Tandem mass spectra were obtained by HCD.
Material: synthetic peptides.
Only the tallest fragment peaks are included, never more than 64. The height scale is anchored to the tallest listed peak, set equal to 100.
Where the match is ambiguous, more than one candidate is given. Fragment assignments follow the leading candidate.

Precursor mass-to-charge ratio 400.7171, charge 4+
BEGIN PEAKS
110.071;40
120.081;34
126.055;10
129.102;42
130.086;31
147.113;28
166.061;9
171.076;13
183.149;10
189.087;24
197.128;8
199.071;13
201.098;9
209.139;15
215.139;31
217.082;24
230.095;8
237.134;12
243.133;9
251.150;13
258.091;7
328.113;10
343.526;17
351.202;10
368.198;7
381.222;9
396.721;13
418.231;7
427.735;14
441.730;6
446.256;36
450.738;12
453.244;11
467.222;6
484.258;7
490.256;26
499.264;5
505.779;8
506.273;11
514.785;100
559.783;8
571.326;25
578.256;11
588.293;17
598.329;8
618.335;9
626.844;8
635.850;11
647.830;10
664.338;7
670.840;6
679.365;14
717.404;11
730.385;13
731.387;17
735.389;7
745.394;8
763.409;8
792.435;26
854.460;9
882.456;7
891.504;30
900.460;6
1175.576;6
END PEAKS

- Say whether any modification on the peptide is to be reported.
  None.

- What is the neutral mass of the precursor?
  Taking the proton mass 1.00728 off the m/z and then multiplying by 4 gives 1598.839 Da.

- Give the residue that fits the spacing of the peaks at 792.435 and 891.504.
  They sit 99.069 apart, and that matches valine (V) (residue mass 99.068).

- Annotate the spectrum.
  y(9)²⁺ = 514.785 | y(1)-H2O = 129.102 | H immonium = 110.071 | y(8)²⁺ = 446.256 | F immonium = 120.081 | y(1)-NH3 = 130.086 | a(2) = 215.139 | y(8) = 891.504 | y(1) = 147.113 | y(7) = 792.435 | y(10)²⁺ = 571.326 | internal ES = 217.082 | internal ES-CO = 189.087 | y(9)³⁺ = 343.526 | internal HV-CO = 209.139 | y(12)²⁺ = 679.365 | y(7)²⁺ = 396.721 | internal IH = 251.150 | internal ES-H2O = 199.071 | internal HV = 237.134 | y(12)³⁺ = 453.244 | y(9)-NH3²⁺ = 506.273 | y(11)²⁺ = 635.850 | y(3) = 351.202 | b(2) = 243.133 | y(10)³⁺ = 381.222 | y(11)-H2O²⁺ = 626.844 | y(9)-H2O²⁺ = 505.779 | internal SEIH = 467.222

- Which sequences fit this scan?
  IESEIHVVRGEGFK 99%

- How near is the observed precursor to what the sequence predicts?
  The calculated value is m/z 400.7177, and the resulting error is -1.5 ppm.

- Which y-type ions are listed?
  y1, y3, y7, y8, y9, y10, y11 and y12.